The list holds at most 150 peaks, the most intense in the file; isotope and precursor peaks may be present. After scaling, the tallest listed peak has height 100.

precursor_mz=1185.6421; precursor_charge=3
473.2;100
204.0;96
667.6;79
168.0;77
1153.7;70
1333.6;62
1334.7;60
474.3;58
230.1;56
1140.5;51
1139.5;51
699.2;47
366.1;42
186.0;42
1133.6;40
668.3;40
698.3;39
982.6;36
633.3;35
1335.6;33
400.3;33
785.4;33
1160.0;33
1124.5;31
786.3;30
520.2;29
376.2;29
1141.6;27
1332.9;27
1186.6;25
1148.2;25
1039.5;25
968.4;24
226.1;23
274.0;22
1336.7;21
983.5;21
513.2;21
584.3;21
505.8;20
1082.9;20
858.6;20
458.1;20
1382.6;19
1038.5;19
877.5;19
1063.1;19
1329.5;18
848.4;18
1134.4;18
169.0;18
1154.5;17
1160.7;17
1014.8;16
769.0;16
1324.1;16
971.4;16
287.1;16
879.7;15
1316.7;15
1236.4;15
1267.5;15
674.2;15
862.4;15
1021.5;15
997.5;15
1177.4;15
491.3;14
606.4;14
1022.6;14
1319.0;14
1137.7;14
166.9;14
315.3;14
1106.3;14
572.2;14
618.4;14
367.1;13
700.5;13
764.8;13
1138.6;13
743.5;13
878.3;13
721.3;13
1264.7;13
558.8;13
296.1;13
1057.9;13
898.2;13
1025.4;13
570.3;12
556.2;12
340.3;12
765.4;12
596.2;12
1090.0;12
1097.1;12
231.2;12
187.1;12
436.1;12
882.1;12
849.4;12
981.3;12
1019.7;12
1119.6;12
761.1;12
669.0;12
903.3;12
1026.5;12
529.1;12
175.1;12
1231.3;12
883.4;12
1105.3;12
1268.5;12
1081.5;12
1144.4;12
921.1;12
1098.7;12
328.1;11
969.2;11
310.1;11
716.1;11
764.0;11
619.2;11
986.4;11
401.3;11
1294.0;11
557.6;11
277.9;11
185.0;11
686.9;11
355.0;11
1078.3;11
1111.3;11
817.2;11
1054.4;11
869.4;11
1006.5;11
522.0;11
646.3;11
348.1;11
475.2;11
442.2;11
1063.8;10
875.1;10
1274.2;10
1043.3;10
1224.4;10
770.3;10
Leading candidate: (tmt)-GLLAQGLRPES(ph)PPPAGPLLNGAPAGESPQPK(tmt) (confident, 99%)
Matched intensity: 24%; Bonds covered: 12 of 30; From protein: Protein Niban 2 (NIBAN2, Q96TA1); Location: 655-685
What each peak is:
ion	m/z
b1	287.1
y1	376.2
b2	400.3
b2+i	401.3
y2	473.2
b3	513.2
b4	584.3
b10^2	633.3
b11-H3PO4^2	667.6
y4	698.3
y5	785.4
y7	971.4
b8 or b19-H3PO4^2	1038.5
b21-H3PO4^2	1124.5
y9	1139.5
b22-H3PO4^2	1160.0
b10	1264.7
y11	1267.5
y11+i	1268.5
b11-H3PO4	1333.6
b11-H3PO4+i	1334.7

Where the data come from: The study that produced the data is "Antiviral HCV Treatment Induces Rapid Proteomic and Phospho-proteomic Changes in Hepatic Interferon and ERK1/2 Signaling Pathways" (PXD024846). The sample was prepared from Homo sapiens. Conditions of this sample: material: liver biopsy; clinical group: chronic hepatitis C virus infection; treatment: before and after direct-acting antiviral therapy mixed in TMT plex. The spectra were recorded on Orbitrap Fusion. Low-resolution MS/MS; allow 0.5 m/z on fragment masses.